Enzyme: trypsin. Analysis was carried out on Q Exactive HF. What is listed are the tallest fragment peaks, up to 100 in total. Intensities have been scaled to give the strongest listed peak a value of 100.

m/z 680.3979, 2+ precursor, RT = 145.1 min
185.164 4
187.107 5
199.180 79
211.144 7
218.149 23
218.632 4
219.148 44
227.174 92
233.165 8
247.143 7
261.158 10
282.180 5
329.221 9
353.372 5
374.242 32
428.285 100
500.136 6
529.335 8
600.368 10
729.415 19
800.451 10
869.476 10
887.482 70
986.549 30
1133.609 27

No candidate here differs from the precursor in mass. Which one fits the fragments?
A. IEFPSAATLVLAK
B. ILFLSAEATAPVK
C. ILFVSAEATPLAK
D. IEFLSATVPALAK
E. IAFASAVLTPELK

(C)
How many b and y ions match? 1 for A, 4 for B, 11 for C, 1 for D and 0 for E.

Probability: 99%
Assigned peaks: 218.149 -> y2+, 428.285 -> y4+, 529.335 -> y5+, 600.368 -> y6+, 729.415 -> y7+, 800.451 -> y8+, 887.482 -> y9+, 986.549 -> y10+, 1133.609 -> y11+, 227.174 -> b2+, 374.242 -> b3+, 869.476 -> y9-H2O+, 199.180 -> a2+, 187.107 -> int. VS, 211.144 -> int. PL, 219.148 -> int. FV-CO, 233.165 -> int. LF-CO, 247.143 -> int. FV, 261.158 -> int. LF, 282.180 -> int. PLA